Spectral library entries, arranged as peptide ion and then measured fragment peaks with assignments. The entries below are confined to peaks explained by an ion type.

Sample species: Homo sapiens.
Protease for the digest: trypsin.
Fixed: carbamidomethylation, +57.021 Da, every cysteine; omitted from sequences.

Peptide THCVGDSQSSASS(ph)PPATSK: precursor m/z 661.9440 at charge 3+
234.140 11 y2
300.672 12 y6^2
379.151 13 b7^2
388.221 11 y4-H2O
427.685 23 y8^2
434.169 35 b8-H2O^2
443.177 25 b8^2
477.692 19 b9-H2O^2
486.691 10 b9^2
498.212 27 b4
503.281 16 y5
521.709 18 b10-NH3^2
550.232 26 y11^2
556.722 21 b11-H2O^2
600.234 8 b12-H2O^2
600.336 80 y6
605.272 9 y12-H2O^2
643.758 9 b13-H3PO4^2
655.939 11 parent-H2O^3
670.263 26 b6
750.298 10 y7-NH3
756.383 25 y8-H3PO4
757.291 9 b7
767.334 24 y7
816.312 13 b16-H2O^2
854.371 100 y8
919.369 9 b18^2
925.400 33 y9
1012.433 37 y10
1099.467 12 y11
1130.460 11 b11
Conf.: probable

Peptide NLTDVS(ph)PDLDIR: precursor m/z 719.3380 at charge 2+
288.200 70 y2
441.199 83 PDLD internal
556.784 71 y10-H3PO4^2
653.312 82 y11-H2O^2
728.392 45 y6
807.327 10 b7
895.389 45 y7
1109.490 100 y9
Conf.: secure